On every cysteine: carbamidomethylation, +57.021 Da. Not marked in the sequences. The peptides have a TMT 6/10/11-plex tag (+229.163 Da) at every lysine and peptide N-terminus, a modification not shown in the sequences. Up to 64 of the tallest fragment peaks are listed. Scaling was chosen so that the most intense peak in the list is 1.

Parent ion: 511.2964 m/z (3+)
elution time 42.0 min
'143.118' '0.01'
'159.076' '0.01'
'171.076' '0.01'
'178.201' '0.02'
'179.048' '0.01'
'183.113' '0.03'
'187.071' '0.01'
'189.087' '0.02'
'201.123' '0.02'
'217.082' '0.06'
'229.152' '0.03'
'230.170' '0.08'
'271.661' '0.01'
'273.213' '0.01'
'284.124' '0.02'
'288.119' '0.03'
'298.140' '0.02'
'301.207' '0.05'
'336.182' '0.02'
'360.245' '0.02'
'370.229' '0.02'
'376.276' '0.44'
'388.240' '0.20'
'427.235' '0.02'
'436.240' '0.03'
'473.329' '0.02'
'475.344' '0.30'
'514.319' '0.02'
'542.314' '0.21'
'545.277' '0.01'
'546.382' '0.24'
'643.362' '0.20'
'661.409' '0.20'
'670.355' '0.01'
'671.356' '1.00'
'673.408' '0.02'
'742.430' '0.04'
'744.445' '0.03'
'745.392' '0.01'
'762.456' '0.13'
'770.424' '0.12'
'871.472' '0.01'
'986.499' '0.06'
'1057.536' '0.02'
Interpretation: ASPGEVTDAVK [0.99]
Molecular formula: C61[13C]8H116N14[15N]2O22
Calculated mass: 1530.8659 Da
Precursor error: +0.9 ppm
Bonds covered: 9 of 10
Taxon: Mus musculus
Observed mass: 1530.867 Da
Residues the ladder does not order: P3-G4
Ion assignments:
mz,ion
376.28,y1
475.34,y2
546.38,y3
661.41,y4
762.46,y5
301.21,b1
388.24,b2
542.31,b4
671.36,b5
770.42,b6
871.47,b7
986.50,b8
1057.54,b9
744.45,y5-H2O
370.23,b2-H2O
273.21,a1
360.25,a2
514.32,a4
643.36,a5
742.43,a6
159.08,int GE-CO
183.11,int VT-H2O
187.07,int GE
189.09,int TD-CO
201.12,int VT
217.08,int TD
284.12,int PGE
288.12,int TDA
230.17,cleaved tag

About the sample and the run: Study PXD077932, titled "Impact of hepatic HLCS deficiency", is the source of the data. Organism(s): Mus musculus. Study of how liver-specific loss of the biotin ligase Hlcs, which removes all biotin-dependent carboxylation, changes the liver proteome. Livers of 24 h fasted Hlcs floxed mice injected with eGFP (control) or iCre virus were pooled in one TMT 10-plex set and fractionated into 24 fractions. Recorded for this sample: run type: fraction series; material: liver; genotype: Hlcs floxed; time: 24 h fasted; tmt mix: eGFP-injected control and iCre-injected Hlcs liver knockout; fraction: 16. The proteins were cleaved with trypsin. Spectra were acquired by HCD fragmentation; the instrument was Orbitrap Fusion Lumos.